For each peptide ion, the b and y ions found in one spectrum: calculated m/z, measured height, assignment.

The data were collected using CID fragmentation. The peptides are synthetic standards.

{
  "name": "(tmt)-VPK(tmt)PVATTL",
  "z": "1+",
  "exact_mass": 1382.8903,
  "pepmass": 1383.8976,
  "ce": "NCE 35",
  "ms2": [[601.356, 2, "y(6)"], [783.549, 16, "b(3)"], [880.602, 1, "b(4)"], [958.613, 1, "y(7)"], [979.670, 9, "b(5)"], [1050.708, 8, "b(6)"], [1055.666, 100, "y(8)"], [1151.755, 7, "b(7)"], [1252.803, 6, "b(8)"]]
}

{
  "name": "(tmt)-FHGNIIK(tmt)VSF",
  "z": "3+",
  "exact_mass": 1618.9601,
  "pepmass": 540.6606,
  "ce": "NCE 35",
  "ms2": [[253.118, 6, "y(2)"], [257.652, 3, "b(2)++"], [286.163, 3, "b(3)++"], [343.185, 55, "b(4)++"], [352.187, 3, "y(3)"], [377.239, 6, "b(1)"], [399.727, 100, "b(5)++"], [411.768, 3, "y(5)++"], [514.298, 12, "b(2)"], [525.331, 3, "y(7)++"], [571.319, 6, "b(3)"], [634.898, 52, "b(7)++"], [684.432, 15, "b(8)++"], [685.362, 9, "b(4)"], [709.445, 39, "y(4)"], [727.948, 6, "b(9)++"], [798.446, 6, "b(5)"], [822.529, 24, "y(5)"]]
}

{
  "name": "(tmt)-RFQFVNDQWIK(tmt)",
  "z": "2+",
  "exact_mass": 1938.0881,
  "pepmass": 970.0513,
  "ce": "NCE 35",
  "ms2": [[376.276, 18, "y(1)"], [386.271, 2, "b(1)"], [489.360, 8, "y(2)"], [568.806, 2, "b(7)++"], [632.835, 2, "b(8)++"], [661.398, 2, "b(3)"], [675.439, 6, "y(3)"], [703.885, 1, "y(9)++"], [725.875, 6, "b(9)++"], [782.417, 7, "b(10)++"], [803.498, 73, "y(4)"], [808.467, 1, "b(4)"], [907.535, 4, "b(5)"], [918.525, 3, "y(5)"], [1021.578, 4, "b(6)"], [1032.568, 6, "y(6)"], [1131.636, 3, "y(7)"], [1136.605, 100, "b(7)"], [1264.664, 5, "b(8)"], [1278.704, 5, "y(8)"], [1406.763, 1, "y(9)"], [1450.743, 6, "b(9)"], [1553.831, 4, "y(10)"], [1563.827, 16, "b(10)"]]
}

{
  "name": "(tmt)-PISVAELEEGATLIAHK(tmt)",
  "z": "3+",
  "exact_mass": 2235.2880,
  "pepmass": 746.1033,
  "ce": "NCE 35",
  "ms2": [[257.171, 7, "y(2)++"], [292.690, 5, "y(3)++"], [376.276, 91, "y(1)"], [405.774, 5, "y(5)++"], [440.307, 12, "b(2)"], [456.297, 9, "y(6)++"], [491.816, 11, "y(7)++"], [513.335, 86, "y(2)"], [520.327, 7, "y(8)++"], [527.339, 9, "b(3)"], [584.372, 100, "y(3)"], [626.407, 18, "b(4)"], [649.369, 7, "y(10)++"], [697.445, 91, "b(5)"], [705.911, 35, "y(11)++"], [805.951, 7, "y(13)++"], [810.540, 19, "y(5)"], [826.487, 58, "b(6)"], [855.485, 4, "y(14)++"], [899.001, 14, "y(15)++"], [911.588, 16, "y(6)"], [931.017, 28, "b(16)++"], [939.571, 40, "b(7)"], [955.543, 5, "y(16)++"], [982.625, 5, "y(7)"], [1039.646, 18, "y(8)"], [1068.614, 25, "b(8)"], [1168.689, 2, "y(9)"], [1197.656, 14, "b(9)"], [1254.678, 4, "b(10)"], [1297.731, 2, "y(10)"], [1325.715, 7, "b(11)"], [1410.815, 4, "y(11)"], [1426.763, 4, "b(12)"], [1723.968, 2, "b(15)"]]
}